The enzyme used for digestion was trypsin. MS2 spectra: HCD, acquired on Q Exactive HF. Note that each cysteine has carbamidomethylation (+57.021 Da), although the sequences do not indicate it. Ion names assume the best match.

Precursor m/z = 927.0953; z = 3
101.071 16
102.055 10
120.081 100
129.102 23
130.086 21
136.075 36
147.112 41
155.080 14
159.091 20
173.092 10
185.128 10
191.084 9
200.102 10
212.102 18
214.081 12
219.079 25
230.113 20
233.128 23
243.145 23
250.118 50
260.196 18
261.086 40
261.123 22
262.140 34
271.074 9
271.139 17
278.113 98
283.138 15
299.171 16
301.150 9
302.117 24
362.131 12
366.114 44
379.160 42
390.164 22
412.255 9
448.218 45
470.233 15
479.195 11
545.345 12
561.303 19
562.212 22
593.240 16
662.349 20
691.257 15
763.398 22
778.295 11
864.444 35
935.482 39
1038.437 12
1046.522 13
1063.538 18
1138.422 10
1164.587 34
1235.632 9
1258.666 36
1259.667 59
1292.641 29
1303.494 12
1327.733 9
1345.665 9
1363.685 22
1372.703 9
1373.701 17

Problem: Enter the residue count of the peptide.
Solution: A total of 25 residues.

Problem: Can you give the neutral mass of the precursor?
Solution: 2778.264 Da [(m/z − 1.00728) × 3].

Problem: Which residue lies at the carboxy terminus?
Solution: Lysine, i.e. K.

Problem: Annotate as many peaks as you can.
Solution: 147.112 [y1 +K]; 262.140 [y2 +D]; 448.218 [y3 +W]; 561.303 [y4 +L]; 662.349 [y5 +T]; 763.398 [y6 +T]; 864.444 [y7 +T]; 935.482 [y8 +A]; 1063.538 [y9 +Q]; 1164.587 [y10 +T]; 1235.632 [y11 +A]; 1292.641 [y12 +G]; 1363.685 [y13 +A]; 278.113 [b2 +NY]; 379.160 [b3 +T]; 129.102 [y1-H2O]; 130.086 [y1-NH3]; 1046.522 [y9-NH3]; 1345.665 [y13-H2O]; 261.086 [b2-NH3]; 362.131 [b3-NH3]; 1138.422 [b10-H2O]; 250.118 [a2]; 155.080 [internal AT-H2O]; 173.092 [internal AT]; 185.128 [internal LA]; 200.102 [internal QA]; 212.102 [internal TQ-H2O]; 230.113 [internal TQ]; 233.128 [internal PY-CO]; 261.123 [internal PY]; 283.138 [internal ATQ-H2O]; 301.150 [internal ATQ]; 390.164 [internal PYE]; 562.212 [internal PYEGD]; 691.257 [internal PYEGDE]; 101.071 [immonium Q]; 102.055 [immonium E]; 120.081 [immonium F]; 136.075 [immonium Y]; 159.091 [immonium W]

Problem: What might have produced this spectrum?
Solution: NYTPYEGDESFLAGATQATTTLWDK
Assignment confidence: high
Other contenders: none